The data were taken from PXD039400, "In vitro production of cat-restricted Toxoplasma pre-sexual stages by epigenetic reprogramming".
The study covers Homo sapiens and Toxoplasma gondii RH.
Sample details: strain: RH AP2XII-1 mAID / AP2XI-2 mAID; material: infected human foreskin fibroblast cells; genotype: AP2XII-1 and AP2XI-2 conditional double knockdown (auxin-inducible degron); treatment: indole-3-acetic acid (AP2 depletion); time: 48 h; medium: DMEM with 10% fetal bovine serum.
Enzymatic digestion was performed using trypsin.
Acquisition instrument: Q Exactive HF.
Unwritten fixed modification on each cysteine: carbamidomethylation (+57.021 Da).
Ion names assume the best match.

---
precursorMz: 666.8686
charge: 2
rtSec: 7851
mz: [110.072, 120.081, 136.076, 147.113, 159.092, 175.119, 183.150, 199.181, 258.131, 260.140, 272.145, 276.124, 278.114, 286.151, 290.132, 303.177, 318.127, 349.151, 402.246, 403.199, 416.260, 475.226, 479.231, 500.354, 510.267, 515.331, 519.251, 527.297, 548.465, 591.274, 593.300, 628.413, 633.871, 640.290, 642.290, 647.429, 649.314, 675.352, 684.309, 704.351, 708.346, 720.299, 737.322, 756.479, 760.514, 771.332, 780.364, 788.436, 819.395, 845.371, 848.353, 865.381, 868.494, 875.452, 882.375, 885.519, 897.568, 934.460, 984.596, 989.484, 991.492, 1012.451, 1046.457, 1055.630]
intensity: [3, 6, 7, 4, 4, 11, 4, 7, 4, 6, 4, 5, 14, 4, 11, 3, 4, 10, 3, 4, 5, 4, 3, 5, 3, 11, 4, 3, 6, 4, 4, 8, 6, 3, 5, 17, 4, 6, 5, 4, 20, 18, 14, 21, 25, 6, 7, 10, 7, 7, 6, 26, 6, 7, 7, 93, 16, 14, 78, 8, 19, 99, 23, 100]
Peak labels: y9 (1055.630) | y7 (885.519) | y8 (984.596) | y6 (756.479) | b2 (278.114) | y4 (515.331) | y1 (175.119) | b3 (349.151) | y5 (628.413) | immonium Y (136.076) | y7-NH3 (868.494) | y3 (402.246)
Candidate sequences:
1. YNAVEQIIINR, probability 99%
Mods: none
Molecular formula: C59H97N17O18
Calculated monoisotopic mass: 1331.7197 Da
Error: +2.2 ppm
Explained intensity: 42%
Cleavages seen: 8 of 10
Species: Toxoplasma gondii
Precursor neutral mass: 1331.723 Da